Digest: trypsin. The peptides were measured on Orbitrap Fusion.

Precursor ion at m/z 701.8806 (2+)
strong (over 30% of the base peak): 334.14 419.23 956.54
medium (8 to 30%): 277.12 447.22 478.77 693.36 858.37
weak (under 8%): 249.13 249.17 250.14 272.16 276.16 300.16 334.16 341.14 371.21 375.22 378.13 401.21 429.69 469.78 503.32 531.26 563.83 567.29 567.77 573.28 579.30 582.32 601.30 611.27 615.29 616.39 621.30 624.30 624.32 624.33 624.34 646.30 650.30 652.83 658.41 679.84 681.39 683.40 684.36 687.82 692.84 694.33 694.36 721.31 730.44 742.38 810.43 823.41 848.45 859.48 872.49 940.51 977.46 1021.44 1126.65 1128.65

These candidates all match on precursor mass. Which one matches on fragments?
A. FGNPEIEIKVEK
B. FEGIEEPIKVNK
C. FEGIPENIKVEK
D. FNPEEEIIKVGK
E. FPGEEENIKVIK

Candidate C. The b and y ion matches total 4 for A, 7 for B, 13 for C, 0 for D and 0 for E.

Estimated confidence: high, 99%
Interpreted peaks: 956.54 is y8; 334.14 is b3; 419.23 is a4; 478.77 is y8^2; 277.12 is b2; 693.36 is parent-NH3^2; 447.22 is b4; 681.39 is int(PENIKV); 1126.65 is y10; 503.32 is y4; 249.13 is a2; 582.32 is int(PENIK); 341.14 is int(PEN); 563.83 is y10^2; 300.16 is int(EGI); 859.48 is y7; 375.22 is y3; 276.16 is y2; 616.39 is y5; 730.44 is y6